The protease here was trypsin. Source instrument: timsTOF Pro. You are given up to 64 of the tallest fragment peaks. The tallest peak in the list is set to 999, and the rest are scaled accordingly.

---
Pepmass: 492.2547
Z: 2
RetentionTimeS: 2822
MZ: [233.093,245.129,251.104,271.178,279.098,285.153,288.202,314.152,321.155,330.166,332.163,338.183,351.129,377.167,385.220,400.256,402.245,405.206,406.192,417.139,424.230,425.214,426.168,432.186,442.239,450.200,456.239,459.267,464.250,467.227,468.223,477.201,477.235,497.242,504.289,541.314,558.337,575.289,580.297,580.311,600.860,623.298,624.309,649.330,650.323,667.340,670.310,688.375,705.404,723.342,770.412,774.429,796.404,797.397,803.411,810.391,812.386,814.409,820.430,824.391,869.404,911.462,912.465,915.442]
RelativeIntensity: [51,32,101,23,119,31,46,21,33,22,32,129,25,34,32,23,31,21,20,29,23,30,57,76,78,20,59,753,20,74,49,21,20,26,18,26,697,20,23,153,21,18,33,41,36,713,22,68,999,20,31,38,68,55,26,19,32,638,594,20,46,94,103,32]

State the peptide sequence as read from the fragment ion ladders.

A precursor at m/z 492.2547 with charge 2+ means a neutral mass of 982.495 Da.

y series from the C-terminal end, starting value H2O + H+ (19.018):
y2 288.202: +269.184 = maybe L/I + R; order not shown
y3 402.245: +114.043 = N
y4 459.267: +57.022 = G
y5 558.337: +99.070 = V
y6 705.404: +147.067 = F
y7 820.430: +115.026 = D
Last y ion to MH+: 163.07 = Y

With a proton (1.007) as the starting point, the b ladder from the N-terminus reads:
b2 279.098: +278.091 = maybe D + Y, or F + M, or M + M(+15.99); order not shown
b3 426.168: +147.070 = F

The steps fix YDFVGN<269.184>, where a mass stands for residues that they leave open.

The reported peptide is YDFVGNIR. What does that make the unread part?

- IR: calculated 269.185, observed 269.184
Its calculated mass is 982.487 Da, and the precursor gives 982.495.

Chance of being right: 99%
Ions assigned:
  251.104 a2
  271.178 y2-NH3
  279.098 b2
  285.153 internal GNI
  288.202 y2
  385.220 y3-NH3
  402.245 y3
  426.168 b3
  442.239 y4-NH3
  459.267 y4
  541.314 y5-NH3
  558.337 y5
  688.375 y6-NH3
  705.404 y6
  803.411 y7-NH3
  820.430 y7